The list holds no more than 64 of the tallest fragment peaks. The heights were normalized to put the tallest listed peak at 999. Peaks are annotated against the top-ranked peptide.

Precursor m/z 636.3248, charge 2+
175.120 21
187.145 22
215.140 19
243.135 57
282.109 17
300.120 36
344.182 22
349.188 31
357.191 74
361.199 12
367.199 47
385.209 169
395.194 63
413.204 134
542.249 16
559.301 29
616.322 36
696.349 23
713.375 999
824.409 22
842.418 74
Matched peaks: [(175.120, "y1+"), (361.199, "y2+"), (559.301, "y4+"), (616.322, "y5+"), (713.375, "y6+"), (357.191, "y6++"), (842.418, "y7+"), (696.349, "y6-NH3+"), (824.409, "y7-H2O+"), (300.120, "b3-NH3+"), (413.204, "b4-NH3+"), (542.249, "b5-NH3+"), (187.145, "internal-TL-CO"), (215.140, "internal-TL"), (243.135, "internal-LE"), (344.182, "internal-TLE")]
Proposed peptide: QSTLEPGPTWR
P(correct): 99%
Modified residues: none | Error: +3.5 ppm | Bond coverage: 6 of 10 | Protein match: Transmembrane protein 184B (TMEM184B, Q9Y519) | Residues: 367-377 | Precursor neutral mass: 1270.635 Da

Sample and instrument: The specimen is from Homo sapiens. Note that fragmentation was by HCD.